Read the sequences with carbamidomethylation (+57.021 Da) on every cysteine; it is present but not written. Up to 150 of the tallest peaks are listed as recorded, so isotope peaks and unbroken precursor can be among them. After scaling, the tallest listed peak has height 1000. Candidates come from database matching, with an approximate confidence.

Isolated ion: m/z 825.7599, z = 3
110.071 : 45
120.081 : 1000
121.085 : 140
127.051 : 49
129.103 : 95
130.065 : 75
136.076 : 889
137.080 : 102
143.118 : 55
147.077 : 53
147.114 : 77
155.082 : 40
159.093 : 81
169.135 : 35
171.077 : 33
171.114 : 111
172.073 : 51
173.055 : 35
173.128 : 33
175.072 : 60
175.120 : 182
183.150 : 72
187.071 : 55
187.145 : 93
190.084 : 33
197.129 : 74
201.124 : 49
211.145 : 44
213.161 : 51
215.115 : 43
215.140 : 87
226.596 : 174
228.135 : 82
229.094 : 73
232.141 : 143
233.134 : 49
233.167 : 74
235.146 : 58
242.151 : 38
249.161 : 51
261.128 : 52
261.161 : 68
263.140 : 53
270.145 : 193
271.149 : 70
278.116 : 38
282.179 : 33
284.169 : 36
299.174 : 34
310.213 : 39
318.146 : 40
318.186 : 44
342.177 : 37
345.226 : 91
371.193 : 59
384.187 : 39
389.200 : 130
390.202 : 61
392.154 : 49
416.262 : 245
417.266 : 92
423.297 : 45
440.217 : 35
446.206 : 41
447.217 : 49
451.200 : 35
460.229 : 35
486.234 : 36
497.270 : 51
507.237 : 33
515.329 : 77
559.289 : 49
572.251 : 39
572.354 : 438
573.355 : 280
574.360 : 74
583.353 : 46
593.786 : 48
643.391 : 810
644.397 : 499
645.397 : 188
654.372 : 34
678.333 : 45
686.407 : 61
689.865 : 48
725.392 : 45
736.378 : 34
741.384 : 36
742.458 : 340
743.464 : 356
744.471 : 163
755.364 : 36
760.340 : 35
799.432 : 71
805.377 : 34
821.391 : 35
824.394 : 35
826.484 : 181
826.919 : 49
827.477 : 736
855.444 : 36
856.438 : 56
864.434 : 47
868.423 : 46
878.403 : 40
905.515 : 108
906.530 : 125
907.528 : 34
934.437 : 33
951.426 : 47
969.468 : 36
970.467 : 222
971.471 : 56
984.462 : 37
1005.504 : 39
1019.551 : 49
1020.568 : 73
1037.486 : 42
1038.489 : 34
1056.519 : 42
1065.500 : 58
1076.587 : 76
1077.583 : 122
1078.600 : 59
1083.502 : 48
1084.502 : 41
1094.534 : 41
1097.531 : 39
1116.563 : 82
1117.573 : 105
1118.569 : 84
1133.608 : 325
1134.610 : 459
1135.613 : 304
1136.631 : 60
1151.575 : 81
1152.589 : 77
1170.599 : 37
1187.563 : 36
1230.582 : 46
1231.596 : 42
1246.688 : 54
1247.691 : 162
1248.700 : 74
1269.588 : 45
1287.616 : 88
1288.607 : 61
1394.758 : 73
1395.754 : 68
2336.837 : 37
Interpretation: SSLTSSGYEGLFLGGNYVAGVALGR
Probability correct: 99%
Mods: none
Molecular formula: C110H171N29O36
Backbone bonds with an ion: 15 of 24
Peak annotations: 120.081 -> imm. F | 121.085 -> imm. F isotope | 136.076 -> imm. Y | 137.080 -> imm. Y isotope | 143.118 -> GL-CO internal | 147.077 -> a2 | 171.114 -> GL internal | 172.073 -> GN internal | 173.128 -> SL-CO internal | 175.072 -> b2 | 175.120 -> y1 | 187.071 -> EG internal | 187.145 -> LT-CO internal | 197.129 -> LT-H2O internal | 201.124 -> SL internal | 215.115 -> y2-NH3 | 215.140 -> LT internal | 228.135 -> LGG internal | 229.094 -> GGN internal | 232.141 -> y2 | 233.167 -> LF-CO internal | 235.146 -> YV-CO internal | 242.151 -> ALG internal | 261.161 -> LF internal | 263.140 -> YV internal | 270.145 -> b3-H2O | 271.149 -> b3-H2O isotope | 278.116 -> NY internal | 299.174 -> AGVA internal | 342.177 -> LGGN internal | 345.226 -> y3 | 371.193 -> b4-H2O | 389.200 -> b4 | 390.202 -> b4 isotope | 392.154 -> GGNY internal | 416.262 -> y4 | 417.266 -> y4 isotope | 515.329 -> y5 | 572.354 -> y6 | 573.355 -> y6 isotope | 574.360 -> y6 2nd isotope | 643.391 -> y7 | 644.397 -> y7 isotope | 645.397 -> y7 2nd isotope | 742.458 -> y8 | 905.515 -> y9 | 1019.551 -> y10 | 1076.587 -> y11 | 1116.563 -> y12-NH3 | 1117.573 -> y12-NH3 isotope | 1118.569 -> y12-NH3 2nd isotope | 1133.608 -> y12 | 1246.688 -> y13

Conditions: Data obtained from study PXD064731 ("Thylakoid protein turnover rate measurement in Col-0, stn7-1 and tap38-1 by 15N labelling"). Sample organism: Arabidopsis thaliana. The sample: strain: Col-0; genotype: wild type; treatment: 15N metabolic labelling. The peptides come from proteins digested with trypsin. Spectra from Orbitrap Exploris 240, fragmentation method HCD.